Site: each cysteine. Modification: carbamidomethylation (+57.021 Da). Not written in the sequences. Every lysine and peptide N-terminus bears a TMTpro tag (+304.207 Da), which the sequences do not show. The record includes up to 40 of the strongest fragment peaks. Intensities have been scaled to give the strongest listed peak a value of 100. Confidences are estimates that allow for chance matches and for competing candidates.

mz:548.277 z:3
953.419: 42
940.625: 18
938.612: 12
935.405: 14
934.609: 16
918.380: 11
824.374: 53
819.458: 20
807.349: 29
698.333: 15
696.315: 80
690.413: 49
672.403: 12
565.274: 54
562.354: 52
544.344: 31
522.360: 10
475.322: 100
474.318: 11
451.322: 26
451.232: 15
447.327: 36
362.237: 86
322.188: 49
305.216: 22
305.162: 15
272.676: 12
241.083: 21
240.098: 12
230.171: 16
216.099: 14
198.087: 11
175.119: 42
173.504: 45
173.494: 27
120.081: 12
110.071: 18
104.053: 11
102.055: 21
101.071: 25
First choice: GISQEQMNEFR
ID confidence: 99%
PTMs: only the fixed ones
Theoretical neutral mass: 1641.8105 Da
Backbone bonds with an ion: 10 of 10
Protein: Alpha-actinin-1 (Actn1, Q7TPR4)
Protein's organism: Mus musculus
Interpreted peaks:
953.419: 42 = y7
940.625: 18 = none
938.612: 12 = none
935.405: 14 = y7-H2O
934.609: 16 = none
918.380: 11 = none
824.374: 53 = y6
819.458: 20 = b5
807.349: 29 = y6-NH3
698.333: 15 = none
696.315: 80 = y5
690.413: 49 = b4
672.403: 12 = b4-H2O
565.274: 54 = y4
562.354: 52 = b3
544.344: 31 = b3-H2O
522.360: 10 = none
475.322: 100 = b2
474.318: 11 = none
451.322: 26 = none
451.232: 15 = y3
447.327: 36 = a2
362.237: 86 = b1
322.188: 49 = y2
305.216: 22 = cleaved tag
305.162: 15 = y2-NH3
272.676: 12 = none
241.083: 21 = none
240.098: 12 = none
230.171: 16 = none
216.099: 14 = internal-SQ
198.087: 11 = internal-SQ-H2O
175.119: 42 = y1
173.504: 45 = none
173.494: 27 = none
120.081: 12 = imm F
110.071: 18 = none
104.053: 11 = imm M
102.055: 21 = imm E
101.071: 25 = imm Q

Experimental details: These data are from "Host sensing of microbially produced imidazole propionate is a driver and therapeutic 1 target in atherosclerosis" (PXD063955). The sample originates from Mus musculus. The study tests whether the microbial metabolite imidazole propionate (ImP) drives atherosclerosis through the imidazoline-1 receptor in myeloid cells. Mouse bone marrow-derived macrophages and embryonic fibroblasts were treated in vitro with or without ImP (10 µM), with or without the receptor antagonist AGN192403, for 3 h, then analysed by proteomics and phosphoproteomics. The sample was digested using trypsin. The peptide ions were fragmented by HCD; the mass spectrometer was Orbitrap Fusion.